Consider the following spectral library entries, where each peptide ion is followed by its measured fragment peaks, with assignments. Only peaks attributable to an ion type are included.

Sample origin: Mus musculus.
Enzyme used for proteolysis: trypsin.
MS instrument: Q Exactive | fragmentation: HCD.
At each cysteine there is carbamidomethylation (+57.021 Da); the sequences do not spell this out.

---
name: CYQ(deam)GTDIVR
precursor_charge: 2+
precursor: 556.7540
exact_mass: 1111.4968
masses: [133.043, 136.075, 175.117, 274.188, 296.105, 324.099, 387.271, 453.140, 502.295, 603.347, 660.365, 771.392, 789.409, 952.469]
heights: [204, 122, 109, 28, 999, 130, 151, 21, 108, 92, 519, 296, 646, 130]
ion: ["a1", "Y immonium", "y1", "y2", "a2", "b2", "y3", "b3", "y4", "y5", "y6", "y7-H2O", "y7", "y8"]
Assignment confidence: secure

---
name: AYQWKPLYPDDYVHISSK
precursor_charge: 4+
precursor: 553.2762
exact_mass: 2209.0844
masses: [130.085, 136.075, 147.112, 159.091, 183.148, 185.091, 207.112, 211.143, 213.086, 234.144, 235.107, 251.148, 286.163, 287.150, 292.127, 315.143, 315.181, 321.176, 328.113, 363.165, 374.206, 387.522, 417.229, 434.259, 474.742, 491.176, 502.300, 532.256, 549.249, 571.318, 571.776, 580.781, 590.241, 662.311, 670.387, 727.301, 767.377, 831.423, 833.452, 887.476, 948.476, 1063.502, 1160.555]
heights: [34, 999, 40, 56, 119, 36, 592, 208, 80, 52, 130, 40, 34, 41, 56, 27, 53, 179, 105, 75, 134, 113, 33, 109, 33, 65, 76, 45, 25, 244, 34, 358, 42, 100, 97, 90, 77, 29, 79, 60, 116, 140, 281]
ion: ["y1-NH3", "Y immonium", "y1", "W immonium", "internal-PL-CO", "internal-PD-CO", "a2", "internal-PL", "internal-PD", "y2", "b2", "internal-HI", "y5 2+", "internal-QW-CO", "internal-YQ", "internal-QW", "internal-WK", "y3", "internal-PDD", "b3", "internal-PLY", "y10 3+", "y7 2+", "y4", "y8 2+", "internal-YPDD", "internal-KPLY", "y9 2+", "b4", "y5", "y10-H2O 2+", "y10 2+", "internal-PDDYV", "y11 2+", "y6", "internal-PDDYVH", "y13 2+", "y14 2+", "y7", "b7", "y8", "y9", "y10"]
Assignment confidence: secure

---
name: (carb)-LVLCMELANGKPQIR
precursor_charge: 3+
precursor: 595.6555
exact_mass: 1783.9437
masses: [133.043, 157.097, 175.118, 185.165, 213.159, 228.170, 246.127, 256.165, 257.165, 261.090, 264.082, 274.122, 292.078, 369.248, 406.744, 421.119, 442.260, 498.804, 513.315, 534.205, 554.319, 563.325, 628.843, 641.411, 698.427, 700.350, 708.857, 765.402, 795.445, 812.472, 866.482, 883.507, 996.596, 1125.645, 1256.677]
heights: [59, 974, 153, 332, 181, 44, 39, 742, 43, 88, 67, 217, 158, 46, 43, 320, 79, 192, 999, 180, 60, 168, 359, 59, 305, 66, 720, 499, 71, 493, 70, 721, 393, 289, 175]
ion: ["C(cam) immonium", "b1", "y1", "internal-VL-CO", "internal-VL", "a2", "internal-LC-CO", "b2", "y4 2+", "internal-ME", "internal-CM-CO", "internal-LC", "internal-CM", "b3", "y7 2+", "internal-CME", "y8 2+", "y9 2+", "y4", "internal-LCME", "y10-H2O 2+", "y10 2+", "y11 2+", "y5", "y6", "y12-NH3 2+", "y12 2+", "y13 2+", "y7-NH3", "y7", "y8-NH3", "y8", "y9", "y10", "y11"]
Assignment confidence: probable